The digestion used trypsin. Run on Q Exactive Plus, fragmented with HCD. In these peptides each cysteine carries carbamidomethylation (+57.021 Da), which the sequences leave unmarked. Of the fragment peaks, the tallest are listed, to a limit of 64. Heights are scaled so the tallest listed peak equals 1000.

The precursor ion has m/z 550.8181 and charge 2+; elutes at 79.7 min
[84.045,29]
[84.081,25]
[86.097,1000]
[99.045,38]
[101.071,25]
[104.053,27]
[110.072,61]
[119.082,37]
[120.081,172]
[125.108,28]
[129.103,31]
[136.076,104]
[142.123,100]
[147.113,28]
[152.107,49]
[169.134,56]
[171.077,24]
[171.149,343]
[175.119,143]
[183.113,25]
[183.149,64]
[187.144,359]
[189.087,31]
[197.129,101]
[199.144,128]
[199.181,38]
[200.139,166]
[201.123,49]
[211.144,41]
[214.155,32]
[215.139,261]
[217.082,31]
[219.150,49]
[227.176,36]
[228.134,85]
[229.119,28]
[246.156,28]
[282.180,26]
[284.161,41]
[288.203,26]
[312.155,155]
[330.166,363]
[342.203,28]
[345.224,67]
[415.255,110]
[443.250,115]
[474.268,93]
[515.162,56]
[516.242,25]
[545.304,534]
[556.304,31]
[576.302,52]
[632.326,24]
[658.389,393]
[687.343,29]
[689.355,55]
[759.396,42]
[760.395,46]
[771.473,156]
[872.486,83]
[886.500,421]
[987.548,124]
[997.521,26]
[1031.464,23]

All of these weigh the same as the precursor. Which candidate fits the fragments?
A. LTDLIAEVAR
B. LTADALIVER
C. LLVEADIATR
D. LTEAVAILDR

Which one? A, LTDLIAEVAR.

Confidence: 99%
Identified fragments:
84.045,imm(E-H2O)
86.097,imm(L/I)
175.119,y1
187.144,a2
189.087,TD-CO internal
197.129,b2-H2O
199.181,LI-CO internal
201.123,DL-CO internal
215.139,b2
217.082,TD internal
227.176,LI internal
229.119,DL internal
246.156,y2
312.155,b3-H2O
330.166,b3
342.203,DLI internal
345.224,y3
415.255,a4
443.250,b4
474.268,y4
545.304,y5
658.389,y6
771.473,y7
886.500,y8
987.548,y9